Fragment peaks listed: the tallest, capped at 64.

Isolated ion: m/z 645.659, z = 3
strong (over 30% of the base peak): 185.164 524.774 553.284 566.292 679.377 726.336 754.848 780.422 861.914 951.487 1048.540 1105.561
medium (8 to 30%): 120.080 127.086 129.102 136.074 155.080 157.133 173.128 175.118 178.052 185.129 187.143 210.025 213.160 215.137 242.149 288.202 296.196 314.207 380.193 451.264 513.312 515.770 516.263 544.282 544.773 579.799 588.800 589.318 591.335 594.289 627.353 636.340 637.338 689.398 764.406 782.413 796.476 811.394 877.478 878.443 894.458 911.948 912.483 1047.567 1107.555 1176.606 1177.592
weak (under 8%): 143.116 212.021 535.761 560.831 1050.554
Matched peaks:
ion	m/z
y1 +R	175.12
y2 +L	288.20
y4 +PQ	513.31
y5 +N	627.35
y6 +H	764.41
y9 +DDL	1107.56
y12^2 +PC[Carbamidomethyl]S	726.34
y13^2 +G	754.85
y14^2 +L	811.39
y15^2 +T	861.91
b2 +IV	213.16
b3 +T	314.21
b3-H2O	296.20
a2	185.16
Interpretation: IVTLGPC[Carbamidomethyl]SDDLHNPQLR, 99%
Formula: C82H135N25O27S
Explained intensity: 24%
Bond coverage: 10 of 16
Order not shown by the fragments: I1-V2, P6-S8, D9-L11, P14-Q15
Likely also present: IAGPGNTIDYIR/2 at m/z 645.34, with b2 185.13, b3 242.15, y3 451.26, y4 566.29, y5 679.38, y6 780.42, y8 951.49, y9 1048.54, y10 1105.56, y11 1176.61

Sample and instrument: Enzymatic digestion was performed using trypsin. Peptides were fragmented with HCD and the spectra were recorded on LTQ Orbitrap Elite.